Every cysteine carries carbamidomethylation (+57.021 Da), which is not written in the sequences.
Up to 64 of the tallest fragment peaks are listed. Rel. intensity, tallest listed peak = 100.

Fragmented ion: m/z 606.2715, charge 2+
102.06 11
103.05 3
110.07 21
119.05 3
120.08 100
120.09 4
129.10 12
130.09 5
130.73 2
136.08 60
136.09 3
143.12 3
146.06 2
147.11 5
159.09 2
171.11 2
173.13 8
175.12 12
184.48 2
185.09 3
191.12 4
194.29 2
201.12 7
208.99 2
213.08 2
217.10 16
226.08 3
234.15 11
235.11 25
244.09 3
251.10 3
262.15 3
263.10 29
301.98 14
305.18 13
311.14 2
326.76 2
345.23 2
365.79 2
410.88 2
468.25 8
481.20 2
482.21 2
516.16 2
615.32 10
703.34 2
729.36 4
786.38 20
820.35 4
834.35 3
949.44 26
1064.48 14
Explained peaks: 147.11 (y_1 +K) | 234.15 (y_2 +S) | 305.18 (y_3 +A) | 468.25 (y_4 +Y) | 615.32 (y_5 +F) | 729.36 (y_6 +N) | 786.38 (y_7 +G) | 949.44 (y_8 +Y) | 1064.48 (y_9 +D) | 263.10 (b_2 +FD) | 129.10 (y_1-18) | 130.09 (y_1-17) | 235.11 (a_2) | 311.14 (internal-FY) | 482.21 (internal-YGNF) | 120.08 (F immonium) | 136.08 (Y immonium)
Likeliest peptide: FDYGNFYASK
How sure: 99%
Monoisotopic mass: 1210.5295 Da
Mass error: -0.9 ppm
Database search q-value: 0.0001
Precursor neutral mass: 1210.528 Da

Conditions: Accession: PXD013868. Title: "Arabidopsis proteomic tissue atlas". Sampled organism(s): Arabidopsis thaliana. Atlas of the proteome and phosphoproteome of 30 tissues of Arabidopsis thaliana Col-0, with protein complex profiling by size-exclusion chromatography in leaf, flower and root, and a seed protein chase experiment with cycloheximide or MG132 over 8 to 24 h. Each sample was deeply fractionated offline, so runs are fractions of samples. The sample: strain: Columbia-0; genotype: wild type. The protease used was trypsin. Measured on Q Exactive HF (HCD).